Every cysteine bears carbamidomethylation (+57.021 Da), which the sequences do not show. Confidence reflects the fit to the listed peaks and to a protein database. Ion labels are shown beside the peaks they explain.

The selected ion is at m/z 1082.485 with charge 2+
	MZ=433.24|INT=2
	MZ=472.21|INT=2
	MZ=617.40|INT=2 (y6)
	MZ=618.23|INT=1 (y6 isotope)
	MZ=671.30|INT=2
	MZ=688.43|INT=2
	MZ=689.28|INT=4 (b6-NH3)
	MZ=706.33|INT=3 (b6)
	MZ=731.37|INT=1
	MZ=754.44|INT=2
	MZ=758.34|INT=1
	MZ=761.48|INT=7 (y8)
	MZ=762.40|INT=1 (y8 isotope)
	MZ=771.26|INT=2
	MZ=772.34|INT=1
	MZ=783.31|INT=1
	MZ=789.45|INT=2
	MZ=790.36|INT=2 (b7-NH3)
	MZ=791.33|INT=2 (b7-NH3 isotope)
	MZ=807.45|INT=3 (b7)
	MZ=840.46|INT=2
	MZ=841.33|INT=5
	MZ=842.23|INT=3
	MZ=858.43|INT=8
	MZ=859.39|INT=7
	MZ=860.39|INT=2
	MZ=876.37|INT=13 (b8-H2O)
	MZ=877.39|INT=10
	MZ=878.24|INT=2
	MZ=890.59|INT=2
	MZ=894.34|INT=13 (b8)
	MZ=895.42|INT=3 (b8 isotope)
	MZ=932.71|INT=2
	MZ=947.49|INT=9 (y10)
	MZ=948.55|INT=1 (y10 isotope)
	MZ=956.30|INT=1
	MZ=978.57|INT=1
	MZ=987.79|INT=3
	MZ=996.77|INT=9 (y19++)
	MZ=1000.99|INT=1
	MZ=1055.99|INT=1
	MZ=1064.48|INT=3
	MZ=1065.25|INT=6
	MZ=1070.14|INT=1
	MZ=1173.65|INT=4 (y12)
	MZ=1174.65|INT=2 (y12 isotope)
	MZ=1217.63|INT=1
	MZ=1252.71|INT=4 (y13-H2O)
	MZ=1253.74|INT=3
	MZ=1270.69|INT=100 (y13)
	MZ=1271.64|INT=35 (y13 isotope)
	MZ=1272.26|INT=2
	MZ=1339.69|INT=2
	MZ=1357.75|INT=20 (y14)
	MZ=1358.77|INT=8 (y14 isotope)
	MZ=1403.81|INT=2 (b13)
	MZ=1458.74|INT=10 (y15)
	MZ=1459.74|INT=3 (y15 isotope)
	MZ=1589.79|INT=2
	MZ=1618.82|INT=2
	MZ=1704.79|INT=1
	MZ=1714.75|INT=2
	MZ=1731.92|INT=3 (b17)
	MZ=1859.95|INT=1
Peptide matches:
* TAQCNMTSPPEGEGSAIQSAK - 0.99
PTMs: only the fixed ones
Monoisotopic mass: 2162.9572 Da
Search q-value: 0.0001
Species: Trypanosoma brucei

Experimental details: Biological source: Trypanosoma brucei brucei TREU927. Sample conditions: strain: TREU927; material: affinity-purified mitoribosomal small subunit assembly intermediate. The digesting enzyme was trypsin. Instrument used: LTQ Orbitrap Elite. Expect fragment mass errors of up to 0.5 m/z.